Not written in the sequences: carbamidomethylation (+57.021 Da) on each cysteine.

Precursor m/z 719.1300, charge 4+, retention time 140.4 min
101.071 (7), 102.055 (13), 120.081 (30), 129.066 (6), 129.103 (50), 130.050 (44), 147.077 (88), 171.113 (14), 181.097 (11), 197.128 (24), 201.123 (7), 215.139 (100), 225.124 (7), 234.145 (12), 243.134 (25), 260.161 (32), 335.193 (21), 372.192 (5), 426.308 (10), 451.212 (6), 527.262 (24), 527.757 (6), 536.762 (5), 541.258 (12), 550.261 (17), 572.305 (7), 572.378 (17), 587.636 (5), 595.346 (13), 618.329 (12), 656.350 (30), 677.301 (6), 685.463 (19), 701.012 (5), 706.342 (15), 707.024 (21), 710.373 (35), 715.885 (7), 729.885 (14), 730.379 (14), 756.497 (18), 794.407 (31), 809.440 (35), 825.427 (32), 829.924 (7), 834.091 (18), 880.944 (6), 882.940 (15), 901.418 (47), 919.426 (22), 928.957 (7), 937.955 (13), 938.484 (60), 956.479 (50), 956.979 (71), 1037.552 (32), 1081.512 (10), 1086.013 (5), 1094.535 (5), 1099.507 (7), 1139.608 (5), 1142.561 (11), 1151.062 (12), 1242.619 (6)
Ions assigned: 234.15 y2+ | 335.19 y3+ | 595.35 y5+ | 710.37 y6+ | 809.44 y7+ | 938.48 y8+ | 1037.55 y9+ | 618.33 y11++ | 825.43 y15++ | 882.94 y16++ | 956.48 y17++ | 794.41 y21+++ | 1139.61 b20++ | 129.10 y1-H2O+ | 102.06 imm. E | 120.08 imm. F | 956.98 y17++ isotope
Peptide call: LKIHAREIFDSRGNPTVEVDLFTSK at M+1 - 90%
Formula: C128H206N36O39
Calculated mass: 2871.5243 Da
Bond coverage: 12 of 24
From protein: Alpha-enolase (ENO1, P06733)
Residues: 4-28
Organism: Homo sapiens
Precursor neutral mass: 2872.491 Da (M+1 peak)
Residues whose order the peaks leave open: L1-H4, A5-I8, S11-N14, P15-T16, L21-F22, S24-K25

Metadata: The sample comes from Homo sapiens. Sample details: strain: K562; material: cytoplasmic fraction; extract: total protein; method: nanoLC-MS/MS Q Exactive Plus, data-dependent. Fragmentation by HCD.